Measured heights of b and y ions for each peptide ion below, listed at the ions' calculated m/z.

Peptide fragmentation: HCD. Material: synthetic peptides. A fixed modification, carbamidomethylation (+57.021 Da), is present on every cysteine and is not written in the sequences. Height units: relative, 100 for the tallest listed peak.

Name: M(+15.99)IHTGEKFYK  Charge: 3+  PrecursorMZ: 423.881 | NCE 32
147.113 95 y1+
229.126 12 y3++
293.173 14 y4++
310.176 89 y2+
386.205 10 y6++
398.186 13 b3+
436.729 29 y7++
457.245 100 y3+
480.734 6 b8++
505.259 74 y8++
556.255 5 b5+
561.801 9 y9++
585.340 28 y4+
685.297 8 b6+
714.382 8 y5+
771.404 27 y6+
813.392 3 b7+
872.451 32 y7+

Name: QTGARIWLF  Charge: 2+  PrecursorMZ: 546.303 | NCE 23
166.086 100 y1+
230.114 13 b2+
279.170 52 y2+
407.222 16 b7++
463.764 53 b8++
465.250 7 y3+
627.357 10 b6+
734.435 4 y5+
813.437 26 b7+
862.493 41 y7+
926.521 28 b8+
963.541 8 y8+

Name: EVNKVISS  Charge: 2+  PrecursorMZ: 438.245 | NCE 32
106.050 69 y1+
193.082 100 y2+
229.118 10 b2+
342.208 38 b6++
343.161 5 b3+
471.256 14 b4+
533.329 10 y5+
570.325 30 b5+
647.372 18 y6+
683.409 7 b6+

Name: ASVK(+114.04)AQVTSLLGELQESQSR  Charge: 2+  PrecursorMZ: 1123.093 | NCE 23
175.119 17 y1+
477.242 33 y4+
500.283 31 b4+
571.320 29 b5+
606.284 19 y5+
699.378 24 b6+
734.343 24 y6+
798.447 71 b7+
847.427 38 y7+
899.495 35 b8+
928.492 26 b17++
994.524 40 y17++
1033.491 100 y9+
1044.058 36 y18++
1099.611 38 b10+
1146.575 68 y10+
1212.695 85 b11+
1259.659 26 y11+
1346.691 51 y12+
1398.759 30 b13+
1447.739 90 y13+
1546.807 32 y14+
1745.903 20 y16+

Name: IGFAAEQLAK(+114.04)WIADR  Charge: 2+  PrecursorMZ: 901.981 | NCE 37
171.113 11 b2+
175.119 53 y1+
290.146 15 y2+
318.181 34 b3+
361.183 43 y3+
389.218 7 b4+
460.255 5 b5+
474.267 29 y4+
589.298 6 b6+
660.346 66 y5+
717.357 8 b7+
845.439 4 y14++
902.484 62 y6+
973.521 100 y7+
1086.605 67 y8+
1214.664 68 y9+
1343.707 64 y10+
1414.744 56 y11+
1485.781 15 y12+
1689.871 4 y14+

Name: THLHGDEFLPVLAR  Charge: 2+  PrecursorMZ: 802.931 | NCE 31
175.119 15 y1+
239.114 92 b2+
246.156 3 y2+
352.198 78 b3+
359.240 3 y3+
489.257 21 b4+
546.278 2 b5+
555.361 30 y5+
627.336 62 y11++
661.305 9 b6+
668.445 8 y6+
683.878 37 y12++
752.407 17 y13++
790.348 3 b7+
815.514 12 y7+
937.416 7 b8+
944.556 28 y8+
1050.500 11 b9+
1059.583 15 y9+
1116.605 100 y10+
1246.621 2 b11+
1253.664 89 y11+
1366.748 34 y12+

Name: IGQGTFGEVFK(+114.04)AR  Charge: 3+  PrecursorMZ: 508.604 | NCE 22
171.113 13 b2+
175.119 6 y1+
244.651 4 y3++
246.156 18 y2+
299.171 14 b3+
318.185 31 y4++
356.193 3 b4+
367.719 26 y5++
457.241 4 b5+
460.751 7 y7++
488.294 34 y3+
534.285 10 y8++
584.809 3 y9++
604.309 6 b6+
613.320 42 y10++
635.362 79 y4+
661.330 7 b7+
677.349 24 y11++
705.860 100 y12++
734.431 23 y5+
790.373 36 b8+
863.473 5 y6+
889.441 16 b9+
920.495 10 y7+
1036.510 3 b10+
1067.563 5 y8+

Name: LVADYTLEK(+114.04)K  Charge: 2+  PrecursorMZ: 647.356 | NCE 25
147.113 12 y1+
213.160 44 b2+
284.197 9 b3+
389.251 10 y2+
399.224 10 b4+
448.248 4 y6++
505.761 2 y7++
518.293 10 y3+
541.280 19 y8++
562.287 3 b5+
590.814 13 y9++
631.377 12 y4+
663.335 3 b6+
732.425 27 y5+
895.488 21 y6+
905.461 2 b8+
1010.515 28 y7+
1081.552 100 y8+
1147.599 10 b9+
1180.621 5 y9+

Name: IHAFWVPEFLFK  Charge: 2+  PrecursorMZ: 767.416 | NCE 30
147.113 7 y1+
251.150 100 b2+
294.181 16 y2+
322.187 61 b3+
407.265 6 y3+
469.256 12 b4+
554.334 10 y4+
564.287 1 b9++
655.335 9 b5+
683.376 1 y5+
694.364 2 b11++
710.874 23 y11++
754.404 17 b6+
780.429 60 y6+
879.497 15 y7+
980.499 3 b8+
1065.577 16 y8+
1127.567 4 b9+
1212.645 20 y9+
1240.651 2 b10+
1283.682 33 y10+

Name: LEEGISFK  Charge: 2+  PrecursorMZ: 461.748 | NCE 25
147.113 3 y1+
243.134 47 b2+
294.181 4 y2+
372.177 3 b3+
381.213 12 y3+
429.198 1 b4+
494.297 2 y4+
551.319 21 y5+
680.361 100 y6+
809.404 44 y7+

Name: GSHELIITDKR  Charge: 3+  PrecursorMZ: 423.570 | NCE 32
152.111 1 y2++
175.119 20 y1+
209.624 1 y3++
260.148 8 y4++
282.120 8 b3+
303.214 100 y2+
316.690 5 y5++
411.162 31 b4+
418.241 15 y3+
494.295 2 y8++
519.289 47 y4+
524.246 43 b5+
632.373 18 y5+
637.330 18 b6+
745.457 2 y6+